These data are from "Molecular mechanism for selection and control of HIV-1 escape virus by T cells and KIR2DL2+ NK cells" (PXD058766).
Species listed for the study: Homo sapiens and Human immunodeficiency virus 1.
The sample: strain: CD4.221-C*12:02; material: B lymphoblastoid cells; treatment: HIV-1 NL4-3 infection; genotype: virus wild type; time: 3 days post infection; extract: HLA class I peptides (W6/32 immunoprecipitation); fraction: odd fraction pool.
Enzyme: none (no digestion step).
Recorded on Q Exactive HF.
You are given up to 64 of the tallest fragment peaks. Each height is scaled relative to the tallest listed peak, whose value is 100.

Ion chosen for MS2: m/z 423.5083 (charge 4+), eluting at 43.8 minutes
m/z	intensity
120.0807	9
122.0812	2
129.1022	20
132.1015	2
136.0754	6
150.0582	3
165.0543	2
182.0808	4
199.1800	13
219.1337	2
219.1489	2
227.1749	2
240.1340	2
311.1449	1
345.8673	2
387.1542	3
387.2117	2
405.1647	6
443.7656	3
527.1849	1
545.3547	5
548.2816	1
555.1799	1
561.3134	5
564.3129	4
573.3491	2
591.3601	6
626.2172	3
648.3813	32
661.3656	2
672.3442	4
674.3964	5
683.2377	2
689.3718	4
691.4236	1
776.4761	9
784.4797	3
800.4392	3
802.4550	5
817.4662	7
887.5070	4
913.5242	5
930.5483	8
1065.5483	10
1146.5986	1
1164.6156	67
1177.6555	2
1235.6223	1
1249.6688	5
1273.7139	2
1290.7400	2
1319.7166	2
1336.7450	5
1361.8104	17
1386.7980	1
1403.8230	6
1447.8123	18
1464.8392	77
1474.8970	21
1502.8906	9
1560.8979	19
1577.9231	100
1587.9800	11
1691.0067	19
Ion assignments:
y5	591.3601
y6	648.3813
y7	776.4761
y11	1336.7450
y12	1464.8392
y13	1577.9231
b2	227.1749
b11	1403.8230
y8-NH3	887.5070
y11-NH3	1319.7166
y12-NH3	1447.8123
y13-NH3	1560.8979
b11-NH3	1386.7980
a2	199.1800
parent	1691.0067
internal IKRF	545.3547
internal KRFE	561.3134
immonium F	120.0807
Possible identities: {"IIKRFEQKGFRLVG": "75%", "IKRFEQKGFRLVGL": "25%"}
More than one sequence is compatible with the scan.
Neutral mass: 1690.004 Da